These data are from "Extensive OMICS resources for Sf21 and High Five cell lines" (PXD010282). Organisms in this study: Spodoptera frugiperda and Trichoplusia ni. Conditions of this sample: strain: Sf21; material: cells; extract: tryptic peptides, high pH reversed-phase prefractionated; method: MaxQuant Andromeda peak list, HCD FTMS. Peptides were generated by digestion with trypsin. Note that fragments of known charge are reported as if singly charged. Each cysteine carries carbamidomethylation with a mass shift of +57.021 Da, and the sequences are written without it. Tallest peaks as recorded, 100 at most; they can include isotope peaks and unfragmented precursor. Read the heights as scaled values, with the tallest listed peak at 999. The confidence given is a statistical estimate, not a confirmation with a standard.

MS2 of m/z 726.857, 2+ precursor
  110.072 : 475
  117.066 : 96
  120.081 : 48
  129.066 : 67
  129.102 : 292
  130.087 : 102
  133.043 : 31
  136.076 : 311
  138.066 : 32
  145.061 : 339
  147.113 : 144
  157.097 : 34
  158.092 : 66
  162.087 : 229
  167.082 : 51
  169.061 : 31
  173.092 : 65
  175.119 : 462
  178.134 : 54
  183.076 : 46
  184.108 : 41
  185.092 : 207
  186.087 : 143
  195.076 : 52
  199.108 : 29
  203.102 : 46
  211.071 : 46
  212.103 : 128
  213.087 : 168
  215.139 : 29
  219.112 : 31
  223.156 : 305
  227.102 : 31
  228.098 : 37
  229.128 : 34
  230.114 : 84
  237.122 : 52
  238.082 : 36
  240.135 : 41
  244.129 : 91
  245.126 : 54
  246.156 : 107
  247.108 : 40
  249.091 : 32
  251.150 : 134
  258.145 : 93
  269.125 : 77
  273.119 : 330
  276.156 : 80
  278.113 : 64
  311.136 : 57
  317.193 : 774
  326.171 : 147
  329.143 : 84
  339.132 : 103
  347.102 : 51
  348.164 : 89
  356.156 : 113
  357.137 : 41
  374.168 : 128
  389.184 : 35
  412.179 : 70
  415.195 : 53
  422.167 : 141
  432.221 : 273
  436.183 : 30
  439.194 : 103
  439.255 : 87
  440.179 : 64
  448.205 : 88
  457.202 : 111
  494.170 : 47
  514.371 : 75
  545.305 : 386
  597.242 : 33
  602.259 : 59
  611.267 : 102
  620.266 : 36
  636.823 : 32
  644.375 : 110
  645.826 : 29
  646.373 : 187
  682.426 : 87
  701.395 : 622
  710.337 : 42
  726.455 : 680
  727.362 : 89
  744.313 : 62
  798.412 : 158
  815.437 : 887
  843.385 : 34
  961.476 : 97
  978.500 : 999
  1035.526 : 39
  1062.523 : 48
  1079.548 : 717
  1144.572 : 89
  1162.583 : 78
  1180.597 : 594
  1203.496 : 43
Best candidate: SGQTTYNGVIDAAR (prob. 99%)
Mods: none
Formula: C60H97N19O23
Intensity explained: 62%
Backbone bonds with an ion: 12 of 13
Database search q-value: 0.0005
Precursor neutral mass: 1451.699 Da
Order taken from the database: S1-G2
Assignments:
- 978.500: y9
- 815.437: y8
- 317.193: y3
- 1079.548: y10
- 701.395: y7
- 1180.597: y11
- 175.119: y1
- 545.305: y5
- 145.061: b2
- 273.119: b3
- 136.076: immonium Y
- 129.102: int GV-CO
- 432.221: y4
- 185.092: int TT-H2O
- 798.412: y8-NH3
- 186.087: int GQ
- 374.168: b4
- 212.103: int QT-H2O
- 356.156: b4-H2O
- 457.202: b5-H2O
- 644.375: y6
- 246.156: y2
- 961.476: y9-NH3
- 117.066: a2
- 230.114: int QT
- 1162.583: y11-H2O
- 158.092: y1-NH3
- 278.113: int YN
- 245.126: a3
- 415.195: y4-NH3
- 1062.523: y10-NH3
- 203.102: int TT
- 357.137: b4-NH3
- 620.266: b6-H2O
- 229.128: y2-NH3
- 157.097: int GV
- 436.183: int TYNG
- 645.826: y12-H2O 2+